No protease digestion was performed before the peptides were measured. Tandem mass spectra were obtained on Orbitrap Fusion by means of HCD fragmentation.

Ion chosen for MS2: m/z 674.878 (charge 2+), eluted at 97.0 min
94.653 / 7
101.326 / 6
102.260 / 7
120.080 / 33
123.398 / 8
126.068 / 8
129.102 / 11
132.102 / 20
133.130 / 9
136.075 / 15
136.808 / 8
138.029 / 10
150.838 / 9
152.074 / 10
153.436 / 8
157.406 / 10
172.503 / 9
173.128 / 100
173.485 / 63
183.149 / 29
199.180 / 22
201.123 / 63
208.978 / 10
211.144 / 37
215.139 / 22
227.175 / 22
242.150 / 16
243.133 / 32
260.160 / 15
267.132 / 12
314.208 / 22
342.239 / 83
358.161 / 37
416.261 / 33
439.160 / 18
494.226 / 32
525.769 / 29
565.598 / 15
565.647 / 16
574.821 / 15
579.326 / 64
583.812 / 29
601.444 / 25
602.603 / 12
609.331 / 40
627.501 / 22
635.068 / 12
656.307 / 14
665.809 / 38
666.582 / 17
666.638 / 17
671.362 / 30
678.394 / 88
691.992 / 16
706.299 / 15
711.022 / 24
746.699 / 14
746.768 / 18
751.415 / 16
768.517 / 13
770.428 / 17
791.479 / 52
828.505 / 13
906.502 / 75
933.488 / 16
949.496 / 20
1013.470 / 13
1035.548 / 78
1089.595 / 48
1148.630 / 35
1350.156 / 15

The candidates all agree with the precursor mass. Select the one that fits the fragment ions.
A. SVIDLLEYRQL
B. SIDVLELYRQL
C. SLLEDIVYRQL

The answer is C.

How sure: 99%
Interpreted peaks:
* 132.102 = y1
* 136.075 = imm Y
* 173.128 = a2
* 199.180 = internal-LL-28
* 201.123 = b2
* 227.175 = internal-LL
* 242.150 = y2-18
* 243.133 = y2-17
* 260.160 = y2
* 314.208 = b3
* 358.161 = internal-LED
* 416.261 = y3
* 574.821 = y9^2
* 579.326 = y4
* 609.331 = b10^2
* 671.362 = b6
* 678.394 = y5
* 770.428 = b7
* 791.479 = y6
* 906.502 = y7
* 933.488 = b8
* 1035.548 = y8
* 1089.595 = b9
* 1148.630 = y9